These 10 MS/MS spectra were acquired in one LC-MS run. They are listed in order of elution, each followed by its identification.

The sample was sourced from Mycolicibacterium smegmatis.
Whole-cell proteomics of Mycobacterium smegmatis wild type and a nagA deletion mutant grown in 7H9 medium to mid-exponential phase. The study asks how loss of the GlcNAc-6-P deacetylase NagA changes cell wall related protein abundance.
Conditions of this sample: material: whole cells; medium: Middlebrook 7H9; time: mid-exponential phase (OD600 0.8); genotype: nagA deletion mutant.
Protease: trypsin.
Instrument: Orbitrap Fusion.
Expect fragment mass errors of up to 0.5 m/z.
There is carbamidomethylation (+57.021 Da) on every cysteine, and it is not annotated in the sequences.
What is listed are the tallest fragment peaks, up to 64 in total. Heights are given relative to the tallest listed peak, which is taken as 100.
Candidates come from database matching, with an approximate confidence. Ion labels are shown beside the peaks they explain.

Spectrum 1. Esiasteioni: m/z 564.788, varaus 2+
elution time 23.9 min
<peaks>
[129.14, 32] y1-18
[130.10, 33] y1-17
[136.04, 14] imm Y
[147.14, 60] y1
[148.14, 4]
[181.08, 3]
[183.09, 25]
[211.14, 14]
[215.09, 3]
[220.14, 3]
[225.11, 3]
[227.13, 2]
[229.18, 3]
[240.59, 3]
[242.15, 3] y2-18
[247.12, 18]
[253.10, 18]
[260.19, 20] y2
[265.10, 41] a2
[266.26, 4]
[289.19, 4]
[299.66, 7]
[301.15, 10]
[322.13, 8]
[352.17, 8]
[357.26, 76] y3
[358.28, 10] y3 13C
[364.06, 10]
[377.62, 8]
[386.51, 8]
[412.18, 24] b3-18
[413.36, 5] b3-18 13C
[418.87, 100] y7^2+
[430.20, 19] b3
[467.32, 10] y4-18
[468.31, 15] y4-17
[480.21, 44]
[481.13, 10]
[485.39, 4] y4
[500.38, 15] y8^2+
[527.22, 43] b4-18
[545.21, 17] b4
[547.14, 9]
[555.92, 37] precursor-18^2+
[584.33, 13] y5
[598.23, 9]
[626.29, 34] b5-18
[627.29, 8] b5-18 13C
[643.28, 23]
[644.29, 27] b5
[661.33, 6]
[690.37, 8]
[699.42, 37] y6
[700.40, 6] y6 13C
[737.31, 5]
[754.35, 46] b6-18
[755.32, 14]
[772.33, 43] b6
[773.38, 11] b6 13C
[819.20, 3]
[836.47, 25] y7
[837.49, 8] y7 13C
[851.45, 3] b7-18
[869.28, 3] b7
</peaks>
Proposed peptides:
  EYHDVQPLK (prob. 0.99)
Modifications: none

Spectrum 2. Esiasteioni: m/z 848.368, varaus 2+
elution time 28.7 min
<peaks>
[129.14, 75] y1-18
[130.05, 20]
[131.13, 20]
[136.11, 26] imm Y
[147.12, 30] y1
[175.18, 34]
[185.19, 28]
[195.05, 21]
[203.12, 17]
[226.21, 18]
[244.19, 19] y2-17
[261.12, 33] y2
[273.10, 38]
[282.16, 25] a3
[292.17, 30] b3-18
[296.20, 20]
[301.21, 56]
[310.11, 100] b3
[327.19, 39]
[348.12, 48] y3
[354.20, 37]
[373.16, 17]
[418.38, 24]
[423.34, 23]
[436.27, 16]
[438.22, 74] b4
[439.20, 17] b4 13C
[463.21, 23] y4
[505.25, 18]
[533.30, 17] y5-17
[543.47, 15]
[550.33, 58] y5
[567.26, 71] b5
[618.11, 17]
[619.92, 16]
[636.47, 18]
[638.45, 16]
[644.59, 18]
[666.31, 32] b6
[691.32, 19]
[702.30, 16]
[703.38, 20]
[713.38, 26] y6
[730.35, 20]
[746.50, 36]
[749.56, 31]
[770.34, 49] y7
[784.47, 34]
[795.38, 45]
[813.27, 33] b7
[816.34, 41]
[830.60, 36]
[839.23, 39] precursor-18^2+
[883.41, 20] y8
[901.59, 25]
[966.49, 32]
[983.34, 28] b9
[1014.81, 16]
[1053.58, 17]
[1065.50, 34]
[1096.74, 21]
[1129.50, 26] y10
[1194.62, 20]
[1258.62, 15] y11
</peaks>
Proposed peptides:
  DGHQEVM(+15.99)LGYSDSNK (prob. 0.99)
Modifications: oxidation on M7

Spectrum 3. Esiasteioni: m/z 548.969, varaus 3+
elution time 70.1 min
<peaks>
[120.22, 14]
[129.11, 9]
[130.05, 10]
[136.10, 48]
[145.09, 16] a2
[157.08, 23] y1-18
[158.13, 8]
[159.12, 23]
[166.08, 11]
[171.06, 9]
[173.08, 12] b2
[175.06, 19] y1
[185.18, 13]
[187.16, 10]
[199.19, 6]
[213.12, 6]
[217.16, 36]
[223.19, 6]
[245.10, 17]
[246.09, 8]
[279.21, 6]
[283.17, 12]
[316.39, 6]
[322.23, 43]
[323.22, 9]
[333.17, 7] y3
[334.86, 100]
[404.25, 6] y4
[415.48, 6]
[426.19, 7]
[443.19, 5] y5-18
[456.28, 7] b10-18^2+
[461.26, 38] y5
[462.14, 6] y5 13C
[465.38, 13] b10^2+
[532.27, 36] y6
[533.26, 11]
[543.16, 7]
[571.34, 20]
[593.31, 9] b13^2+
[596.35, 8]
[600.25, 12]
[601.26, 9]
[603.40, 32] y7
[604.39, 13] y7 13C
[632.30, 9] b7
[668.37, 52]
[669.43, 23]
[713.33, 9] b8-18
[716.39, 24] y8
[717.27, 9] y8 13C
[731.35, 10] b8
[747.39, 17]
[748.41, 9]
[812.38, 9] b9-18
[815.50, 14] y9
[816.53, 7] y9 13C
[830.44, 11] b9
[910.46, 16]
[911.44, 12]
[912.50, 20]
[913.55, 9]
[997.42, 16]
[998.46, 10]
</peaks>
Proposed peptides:
  TASTEAAVVVLAAGAGTR (prob. 0.99)
Modifications: none

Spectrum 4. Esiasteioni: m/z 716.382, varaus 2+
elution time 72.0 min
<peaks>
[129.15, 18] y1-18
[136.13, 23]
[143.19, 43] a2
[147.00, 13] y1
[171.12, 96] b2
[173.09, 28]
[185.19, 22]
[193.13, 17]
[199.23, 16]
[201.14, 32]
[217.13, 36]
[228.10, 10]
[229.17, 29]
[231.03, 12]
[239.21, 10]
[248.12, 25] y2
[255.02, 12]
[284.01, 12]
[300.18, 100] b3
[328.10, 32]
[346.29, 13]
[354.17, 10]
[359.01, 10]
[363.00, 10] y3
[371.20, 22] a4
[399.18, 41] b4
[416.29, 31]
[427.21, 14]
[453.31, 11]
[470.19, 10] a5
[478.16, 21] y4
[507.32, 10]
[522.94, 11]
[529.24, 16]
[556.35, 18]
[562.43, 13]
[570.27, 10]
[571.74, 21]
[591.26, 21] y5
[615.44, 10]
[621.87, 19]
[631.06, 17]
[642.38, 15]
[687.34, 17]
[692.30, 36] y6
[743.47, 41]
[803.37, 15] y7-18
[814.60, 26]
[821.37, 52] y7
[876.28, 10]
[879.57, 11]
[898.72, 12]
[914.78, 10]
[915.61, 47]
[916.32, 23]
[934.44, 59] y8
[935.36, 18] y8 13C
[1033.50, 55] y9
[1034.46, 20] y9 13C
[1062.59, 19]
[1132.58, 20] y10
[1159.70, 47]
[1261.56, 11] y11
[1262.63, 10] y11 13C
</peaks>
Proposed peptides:
  VAEVVLETLDDTK (prob. 0.99)
Modifications: none

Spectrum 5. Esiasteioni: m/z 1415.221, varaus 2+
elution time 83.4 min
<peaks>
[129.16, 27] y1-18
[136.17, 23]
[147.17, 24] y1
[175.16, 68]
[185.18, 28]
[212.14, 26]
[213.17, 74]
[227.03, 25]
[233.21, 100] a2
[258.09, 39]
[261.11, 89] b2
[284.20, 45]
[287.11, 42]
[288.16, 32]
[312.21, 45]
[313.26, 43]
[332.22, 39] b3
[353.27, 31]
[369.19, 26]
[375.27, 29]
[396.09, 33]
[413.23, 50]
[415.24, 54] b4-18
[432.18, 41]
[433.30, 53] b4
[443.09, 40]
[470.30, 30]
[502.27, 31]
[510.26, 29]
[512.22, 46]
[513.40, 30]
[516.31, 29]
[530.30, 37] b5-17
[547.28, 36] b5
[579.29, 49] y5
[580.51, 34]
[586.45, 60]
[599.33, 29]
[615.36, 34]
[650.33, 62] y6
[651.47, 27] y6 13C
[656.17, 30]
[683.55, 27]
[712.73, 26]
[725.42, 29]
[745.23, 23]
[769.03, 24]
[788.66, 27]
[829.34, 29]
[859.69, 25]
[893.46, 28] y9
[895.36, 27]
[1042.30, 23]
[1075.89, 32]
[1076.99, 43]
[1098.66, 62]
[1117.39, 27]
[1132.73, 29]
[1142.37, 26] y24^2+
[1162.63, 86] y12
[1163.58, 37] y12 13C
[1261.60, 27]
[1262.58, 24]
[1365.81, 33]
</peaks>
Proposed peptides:
  FIATNPDVTGPSAEGPLPATGSVAAM(+15.99)ITK (prob. 0.90)
Modifications: oxidation on M26

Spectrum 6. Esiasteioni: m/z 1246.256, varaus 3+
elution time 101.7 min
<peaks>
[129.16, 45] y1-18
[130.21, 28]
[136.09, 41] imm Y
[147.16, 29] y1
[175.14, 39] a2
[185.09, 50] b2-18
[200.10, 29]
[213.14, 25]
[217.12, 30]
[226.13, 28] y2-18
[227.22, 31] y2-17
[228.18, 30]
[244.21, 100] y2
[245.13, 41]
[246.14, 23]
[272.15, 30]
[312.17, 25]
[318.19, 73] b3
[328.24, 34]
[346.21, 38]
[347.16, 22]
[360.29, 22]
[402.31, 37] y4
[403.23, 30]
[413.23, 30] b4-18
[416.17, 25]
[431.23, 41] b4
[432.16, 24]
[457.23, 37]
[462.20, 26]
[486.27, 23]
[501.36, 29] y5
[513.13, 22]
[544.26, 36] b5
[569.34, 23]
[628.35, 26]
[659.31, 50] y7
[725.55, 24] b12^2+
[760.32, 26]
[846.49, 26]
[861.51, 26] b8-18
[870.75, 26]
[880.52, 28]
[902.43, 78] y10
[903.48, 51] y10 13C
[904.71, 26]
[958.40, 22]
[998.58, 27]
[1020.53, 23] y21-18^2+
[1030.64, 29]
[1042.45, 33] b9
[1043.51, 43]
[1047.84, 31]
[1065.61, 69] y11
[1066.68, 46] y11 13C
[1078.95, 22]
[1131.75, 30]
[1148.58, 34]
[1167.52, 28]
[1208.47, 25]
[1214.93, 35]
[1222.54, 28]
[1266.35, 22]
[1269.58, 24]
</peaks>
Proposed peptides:
  SDDLLVVHYPYFETAGSPFTETTTYGGEGTVSAPK (prob. 0.90)
Modifications: none

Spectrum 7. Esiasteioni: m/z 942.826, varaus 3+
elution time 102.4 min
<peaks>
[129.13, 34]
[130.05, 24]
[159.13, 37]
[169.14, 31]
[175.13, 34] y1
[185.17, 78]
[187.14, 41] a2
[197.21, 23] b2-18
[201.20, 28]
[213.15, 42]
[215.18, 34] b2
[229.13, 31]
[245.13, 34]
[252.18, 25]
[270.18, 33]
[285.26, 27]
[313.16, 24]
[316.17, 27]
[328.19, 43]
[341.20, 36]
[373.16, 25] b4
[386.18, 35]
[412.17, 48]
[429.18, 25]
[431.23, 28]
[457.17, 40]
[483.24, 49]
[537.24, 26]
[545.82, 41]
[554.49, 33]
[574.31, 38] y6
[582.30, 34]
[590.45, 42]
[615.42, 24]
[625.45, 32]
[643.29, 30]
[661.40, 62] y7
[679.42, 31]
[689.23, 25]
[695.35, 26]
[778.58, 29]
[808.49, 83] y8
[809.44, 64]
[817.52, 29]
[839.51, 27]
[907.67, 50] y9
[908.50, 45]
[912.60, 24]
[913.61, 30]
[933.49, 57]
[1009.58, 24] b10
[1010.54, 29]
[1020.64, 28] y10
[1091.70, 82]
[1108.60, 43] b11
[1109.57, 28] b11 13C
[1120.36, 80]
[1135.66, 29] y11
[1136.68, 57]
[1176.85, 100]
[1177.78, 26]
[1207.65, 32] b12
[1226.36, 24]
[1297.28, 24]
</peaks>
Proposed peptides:
  VDSAVLHDGDVVTIGNVDLVFSGGTLAR (prob. 0.90)
Modifications: none

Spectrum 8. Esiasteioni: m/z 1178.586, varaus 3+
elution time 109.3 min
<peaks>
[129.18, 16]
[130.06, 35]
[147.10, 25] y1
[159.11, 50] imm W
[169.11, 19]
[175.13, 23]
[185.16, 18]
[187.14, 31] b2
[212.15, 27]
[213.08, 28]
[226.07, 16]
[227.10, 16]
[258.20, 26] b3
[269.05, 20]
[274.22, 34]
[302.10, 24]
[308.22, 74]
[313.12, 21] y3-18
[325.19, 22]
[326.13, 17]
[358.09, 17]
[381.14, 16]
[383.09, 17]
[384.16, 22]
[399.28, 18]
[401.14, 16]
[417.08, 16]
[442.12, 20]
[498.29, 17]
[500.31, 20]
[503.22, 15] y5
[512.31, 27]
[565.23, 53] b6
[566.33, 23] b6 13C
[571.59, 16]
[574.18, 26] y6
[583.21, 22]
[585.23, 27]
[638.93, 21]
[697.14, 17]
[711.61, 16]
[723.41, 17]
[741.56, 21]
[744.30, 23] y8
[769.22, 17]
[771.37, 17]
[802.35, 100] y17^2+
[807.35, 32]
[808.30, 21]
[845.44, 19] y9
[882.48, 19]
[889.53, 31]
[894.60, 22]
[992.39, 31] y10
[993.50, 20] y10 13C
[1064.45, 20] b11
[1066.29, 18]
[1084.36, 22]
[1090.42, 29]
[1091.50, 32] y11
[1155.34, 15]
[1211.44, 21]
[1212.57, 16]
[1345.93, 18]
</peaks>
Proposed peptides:
  DAAPPLPADDTPADWDALVPGTGAQVFTGIAGDLAK (prob. 0.90)
Modifications: none

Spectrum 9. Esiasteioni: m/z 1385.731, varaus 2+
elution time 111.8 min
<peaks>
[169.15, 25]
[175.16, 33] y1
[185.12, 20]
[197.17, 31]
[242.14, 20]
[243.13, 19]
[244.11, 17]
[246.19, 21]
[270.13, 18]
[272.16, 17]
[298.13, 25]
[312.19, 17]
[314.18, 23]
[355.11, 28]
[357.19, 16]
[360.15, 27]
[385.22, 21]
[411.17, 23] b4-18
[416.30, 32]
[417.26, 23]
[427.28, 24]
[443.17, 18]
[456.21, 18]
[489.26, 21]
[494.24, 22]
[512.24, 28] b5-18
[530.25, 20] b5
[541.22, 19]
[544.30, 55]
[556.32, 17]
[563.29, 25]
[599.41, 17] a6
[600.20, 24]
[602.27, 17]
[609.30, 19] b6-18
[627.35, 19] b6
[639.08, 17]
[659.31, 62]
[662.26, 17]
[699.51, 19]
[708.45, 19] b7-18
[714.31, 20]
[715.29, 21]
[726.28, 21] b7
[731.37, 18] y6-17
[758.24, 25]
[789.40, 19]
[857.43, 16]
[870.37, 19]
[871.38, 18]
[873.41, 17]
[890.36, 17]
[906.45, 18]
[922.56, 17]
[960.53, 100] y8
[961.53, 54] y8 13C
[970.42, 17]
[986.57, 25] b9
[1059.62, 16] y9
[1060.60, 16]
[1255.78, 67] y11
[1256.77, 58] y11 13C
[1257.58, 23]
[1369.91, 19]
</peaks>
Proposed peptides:
  EIEGTPVYPSLSELPVVPDLVDVFR (prob. 0.90)
Modifications: none

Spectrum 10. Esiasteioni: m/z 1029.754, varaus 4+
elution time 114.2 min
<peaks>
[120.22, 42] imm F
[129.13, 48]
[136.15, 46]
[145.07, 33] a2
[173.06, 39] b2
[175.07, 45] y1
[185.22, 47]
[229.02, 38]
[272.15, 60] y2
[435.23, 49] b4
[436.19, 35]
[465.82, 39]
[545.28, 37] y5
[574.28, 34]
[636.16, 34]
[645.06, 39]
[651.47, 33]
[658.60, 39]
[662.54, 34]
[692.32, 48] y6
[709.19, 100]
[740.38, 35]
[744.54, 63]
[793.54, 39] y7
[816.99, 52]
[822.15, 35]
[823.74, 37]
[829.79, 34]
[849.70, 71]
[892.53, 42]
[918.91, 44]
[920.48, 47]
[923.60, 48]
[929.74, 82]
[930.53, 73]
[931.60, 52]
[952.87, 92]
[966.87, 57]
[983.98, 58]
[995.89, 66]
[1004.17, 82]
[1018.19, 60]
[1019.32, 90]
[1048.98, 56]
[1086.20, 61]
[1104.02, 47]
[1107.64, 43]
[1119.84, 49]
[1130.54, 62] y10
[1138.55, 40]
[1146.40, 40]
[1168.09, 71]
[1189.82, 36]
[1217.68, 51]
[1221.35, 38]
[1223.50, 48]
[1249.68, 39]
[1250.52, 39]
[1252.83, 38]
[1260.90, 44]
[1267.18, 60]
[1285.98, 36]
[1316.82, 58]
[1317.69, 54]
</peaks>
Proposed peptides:
  ATFDVEVTAPTHWEVVSNGATTSAEVTGGATVHTFATTPR (prob. 0.90)
Modifications: none